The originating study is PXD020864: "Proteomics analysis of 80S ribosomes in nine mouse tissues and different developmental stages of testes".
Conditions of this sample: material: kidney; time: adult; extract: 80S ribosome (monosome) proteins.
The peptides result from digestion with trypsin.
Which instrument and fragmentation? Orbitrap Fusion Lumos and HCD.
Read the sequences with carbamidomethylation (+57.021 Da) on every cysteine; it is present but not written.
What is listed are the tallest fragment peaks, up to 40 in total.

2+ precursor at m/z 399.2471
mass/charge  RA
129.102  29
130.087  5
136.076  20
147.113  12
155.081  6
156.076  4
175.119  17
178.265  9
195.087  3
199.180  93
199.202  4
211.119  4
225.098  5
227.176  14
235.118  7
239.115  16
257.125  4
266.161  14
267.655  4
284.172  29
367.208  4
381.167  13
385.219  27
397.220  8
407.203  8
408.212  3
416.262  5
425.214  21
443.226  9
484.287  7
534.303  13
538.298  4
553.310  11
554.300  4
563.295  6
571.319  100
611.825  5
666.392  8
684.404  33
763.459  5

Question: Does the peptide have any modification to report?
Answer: No modification to report.

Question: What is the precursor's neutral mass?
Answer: Result 796.480 Da; calc: (m/z − 1.00728) × 2.

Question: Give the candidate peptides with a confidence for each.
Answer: LLSVTHK (99%)

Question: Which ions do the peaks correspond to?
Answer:
y1-H2O+ 129.102
y1-NH3+ 130.087
y1+ 147.113
a2+ 199.180
int TH-CO 211.119
b2+ 227.176
int TH 239.115
y2-H2O+ 266.161
y2+ 284.172
y3-H2O+ 367.208
y3+ 385.219
int SVTH 425.214
y4+ 484.287
y5-H2O+ 553.310
y5+ 571.319
y6-H2O+ 666.392
y6+ 684.404

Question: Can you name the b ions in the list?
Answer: b2.

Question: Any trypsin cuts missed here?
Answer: Missed cleavages: none.

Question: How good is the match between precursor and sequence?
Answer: The computed m/z is 399.2476; the error is therefore -1.3 ppm.